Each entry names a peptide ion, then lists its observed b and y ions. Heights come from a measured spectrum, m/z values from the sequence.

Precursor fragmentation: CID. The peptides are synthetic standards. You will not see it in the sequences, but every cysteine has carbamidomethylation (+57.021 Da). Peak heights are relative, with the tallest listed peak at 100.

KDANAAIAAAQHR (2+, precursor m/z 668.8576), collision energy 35
244.129 6 "b2"
312.178 9 "y2"
315.166 8 "b3"
327.178 1 "y6(2+)"
383.720 4 "y7(2+)"
419.238 1 "y8(2+)"
429.209 4 "b4"
440.236 16 "y3"
454.757 6 "y9(2+)"
500.246 14 "b5"
511.274 36 "y4"
511.778 7 "y10(2+)"
513.272 2 "b11(2+)"
547.297 34 "y11(2+)"
571.283 19 "b6"
581.802 1 "b12(2+)"
582.311 49 "y5"
604.810 38 "y12(2+)"
653.348 100 "y6"
684.367 23 "b7"
755.405 17 "b8"
766.432 84 "y7"
826.442 13 "b9"
837.469 81 "y8"
897.479 9 "b10"
908.506 30 "y9"
1022.549 16 "y10"
1025.537 8 "b11"
1093.586 17 "y11"
1162.596 16 "b12"
1208.613 11 "y12"

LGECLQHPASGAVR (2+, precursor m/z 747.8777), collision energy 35
274.187 2 "y2"
402.246 6 "y4"
460.186 4 "b4"
489.278 8 "y5"
560.315 3 "y6"
573.270 5 "b5"
598.304 11 "y11(2+)"
657.368 100 "y7"
660.822 1 "b13(2+)"
662.825 7 "y12(2+)"
691.336 10 "y13(2+)"
701.329 9 "b6"
794.427 54 "y8"
838.388 57 "b7"
922.485 20 "y9"
935.440 1 "b8"
1006.477 4 "b9"
1035.569 8 "y10"
1093.510 3 "b10"
1195.600 1 "y11"
1221.568 3 "b12"
1320.636 6 "b13"

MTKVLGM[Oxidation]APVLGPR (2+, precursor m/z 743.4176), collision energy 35
233.095 1 "b2"
272.172 2 "y2"
329.193 13 "y3"
361.190 10 "b3"
389.204 1 "b7(2+)"
424.722 2 "b8(2+)"
442.277 23 "y4"
457.250 2 "y9(2+)"
460.259 38 "b4"
513.792 2 "y10(2+)"
541.346 2 "y5"
573.343 40 "b5"
579.325 2 "b11(2+)"
607.835 3 "b12(2+)"
627.374 39 "y12(2+)"
630.364 5 "b6"
638.398 40 "y6"
677.897 10 "y13(2+)"
709.436 27 "y7"
777.400 9 "b7"
848.437 12 "b8"
856.471 16 "y8"
913.492 100 "y9"
945.490 2 "b9"
1026.576 92 "y10"
1044.558 6 "b10"
1125.645 40 "y11"
1157.642 12 "b11"
1214.664 3 "b12"
1253.740 2 "y12"
1311.716 1 "b13"

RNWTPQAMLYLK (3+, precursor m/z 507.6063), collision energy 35
229.119 3 "b3(2+)"
260.197 4 "y2"
271.151 10 "b2"
279.643 17 "b4(2+)"
328.169 3 "b5(2+)"
334.196 6 "y5(2+)"
369.715 15 "y6(2+)"
392.198 31 "b6(2+)"
423.260 17 "y3"
427.717 45 "b7(2+)"
433.744 1 "y7(2+)"
457.231 8 "b3"
482.270 100 "y8(2+)"
493.237 34 "b8(2+)"
532.794 7 "y9(2+)"
536.344 23 "y4"
549.779 20 "b9(2+)"
558.278 99 "b4"
625.834 3 "y10(2+)"
631.311 89 "b10(2+)"
667.385 35 "y5"
682.855 3 "y11(2+)"
687.853 79 "b11(2+)"
738.422 65 "y6"
783.390 8 "b6"
854.427 4 "b7"
866.480 7 "y7"
963.533 21 "y8"

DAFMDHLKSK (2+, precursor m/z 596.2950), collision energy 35
187.071 4 "b2"
234.145 20 "y2"
306.695 3 "y5(2+)"
334.140 35 "b3"
362.240 15 "y3"
364.208 1 "y6(2+)"
429.729 12 "y7(2+)"
465.180 8 "b4"
475.324 17 "y4"
479.726 4 "b8(2+)"
503.263 100 "y8(2+)"
523.242 10 "b9(2+)"
538.781 79 "y9(2+)"
580.207 27 "b5"
612.383 73 "y5"
717.266 17 "b6"
727.410 50 "y6"
830.350 45 "b7"
858.450 53 "y7"
958.445 48 "b8"
1005.519 12 "y8"
1045.477 11 "b9"